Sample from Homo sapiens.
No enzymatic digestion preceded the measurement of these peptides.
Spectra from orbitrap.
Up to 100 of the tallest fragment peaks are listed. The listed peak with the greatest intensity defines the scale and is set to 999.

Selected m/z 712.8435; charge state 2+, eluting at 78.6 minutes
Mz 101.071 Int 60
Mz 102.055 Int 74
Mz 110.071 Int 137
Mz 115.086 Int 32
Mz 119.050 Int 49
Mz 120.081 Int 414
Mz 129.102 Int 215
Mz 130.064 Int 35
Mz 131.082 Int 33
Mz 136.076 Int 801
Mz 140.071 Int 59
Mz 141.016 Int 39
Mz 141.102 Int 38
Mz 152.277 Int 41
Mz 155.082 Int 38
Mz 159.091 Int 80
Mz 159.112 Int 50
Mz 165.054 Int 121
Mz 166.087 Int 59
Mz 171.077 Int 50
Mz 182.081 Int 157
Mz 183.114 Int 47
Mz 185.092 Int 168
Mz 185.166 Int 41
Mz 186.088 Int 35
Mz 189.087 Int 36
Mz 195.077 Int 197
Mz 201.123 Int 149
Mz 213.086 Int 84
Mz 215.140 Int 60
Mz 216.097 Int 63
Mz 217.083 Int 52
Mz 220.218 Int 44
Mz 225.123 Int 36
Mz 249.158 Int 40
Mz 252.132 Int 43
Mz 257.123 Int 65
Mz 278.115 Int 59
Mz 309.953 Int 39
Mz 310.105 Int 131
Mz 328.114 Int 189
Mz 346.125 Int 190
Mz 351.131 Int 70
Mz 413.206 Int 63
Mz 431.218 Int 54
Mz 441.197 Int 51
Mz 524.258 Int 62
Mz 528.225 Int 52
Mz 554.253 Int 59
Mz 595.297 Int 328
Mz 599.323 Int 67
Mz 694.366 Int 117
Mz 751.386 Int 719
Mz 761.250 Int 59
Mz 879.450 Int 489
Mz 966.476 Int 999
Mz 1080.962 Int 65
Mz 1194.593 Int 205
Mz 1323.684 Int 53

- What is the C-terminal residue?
  It is tyrosine (Y).

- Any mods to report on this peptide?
  No modification to report.

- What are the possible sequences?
  ETDLSQGVARWY
Certainty: 0.99

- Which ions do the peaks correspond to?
  - Q immonium, 101.071
- a1, 102.055
- Y immonium, 136.076
- W immonium, 159.091
- y1, 182.081
- internal LS-18, 183.114
- internal QG, 186.088
- internal TD-28, 189.087
- internal LS, 201.123
- b2-18, 213.086
- internal SQ, 216.097
- internal TD, 217.083
- b3-18, 328.114
- b3, 346.125
- b4-18, 441.197
- y3, 524.258
- b5-18, 528.225
- y4, 595.297
- y5, 694.366
- y6, 751.386
- y7, 879.450
- y8, 966.476
- y10, 1194.593